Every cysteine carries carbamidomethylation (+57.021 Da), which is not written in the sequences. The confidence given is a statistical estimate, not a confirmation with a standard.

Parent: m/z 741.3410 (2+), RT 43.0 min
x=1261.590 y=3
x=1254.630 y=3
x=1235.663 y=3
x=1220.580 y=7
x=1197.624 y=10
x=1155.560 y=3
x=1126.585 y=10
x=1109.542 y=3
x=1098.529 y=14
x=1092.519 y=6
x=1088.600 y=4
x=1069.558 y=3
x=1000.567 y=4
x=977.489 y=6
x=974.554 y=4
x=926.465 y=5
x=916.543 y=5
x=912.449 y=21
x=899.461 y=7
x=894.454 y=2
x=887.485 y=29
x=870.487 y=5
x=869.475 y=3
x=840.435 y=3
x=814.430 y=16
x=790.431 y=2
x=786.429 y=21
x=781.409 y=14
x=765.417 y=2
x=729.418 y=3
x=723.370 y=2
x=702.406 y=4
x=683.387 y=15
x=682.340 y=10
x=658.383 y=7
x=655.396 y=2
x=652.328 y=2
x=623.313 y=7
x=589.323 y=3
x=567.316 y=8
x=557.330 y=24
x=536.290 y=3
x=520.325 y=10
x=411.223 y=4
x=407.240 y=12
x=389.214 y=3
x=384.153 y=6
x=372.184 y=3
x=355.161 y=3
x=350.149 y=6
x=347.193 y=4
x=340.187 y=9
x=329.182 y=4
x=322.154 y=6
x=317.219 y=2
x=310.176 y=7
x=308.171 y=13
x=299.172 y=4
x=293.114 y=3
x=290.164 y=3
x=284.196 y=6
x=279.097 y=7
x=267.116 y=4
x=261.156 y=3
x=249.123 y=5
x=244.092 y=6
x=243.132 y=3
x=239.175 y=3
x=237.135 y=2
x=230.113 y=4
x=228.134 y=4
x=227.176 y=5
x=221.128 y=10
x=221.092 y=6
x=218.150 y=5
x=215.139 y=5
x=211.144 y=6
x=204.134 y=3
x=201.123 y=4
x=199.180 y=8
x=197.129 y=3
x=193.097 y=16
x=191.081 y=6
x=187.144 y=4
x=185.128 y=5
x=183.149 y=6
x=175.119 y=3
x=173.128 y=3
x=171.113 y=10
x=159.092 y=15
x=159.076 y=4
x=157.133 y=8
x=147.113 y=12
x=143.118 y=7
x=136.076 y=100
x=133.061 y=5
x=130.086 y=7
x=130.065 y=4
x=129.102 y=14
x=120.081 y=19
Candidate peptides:
#1 GYYWMVDGSLYK (prob. 0.99)
Modifications: none
Chemical formula: C71H96N14O19S
Calculated monoisotopic mass: 1480.6697 Da
Precursor mass error: -1.5 ppm
Bond coverage: 8 of 11
Fragment ions: 129.102 [y1-H2O], 130.086 [y1-NH3], 136.076 [immonium Y], 147.113 [y1], 159.092 [immonium W], 193.097 [a2], 221.092 [b2], 310.176 [y2], 384.153 [b3], 567.316 [y5], 682.340 [y6], 781.409 [y7], 912.449 [y8], 1098.529 [y9], 1261.590 [y10]

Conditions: Cleavage enzyme: trypsin. These are HCD spectra acquired on Q Exactive HF.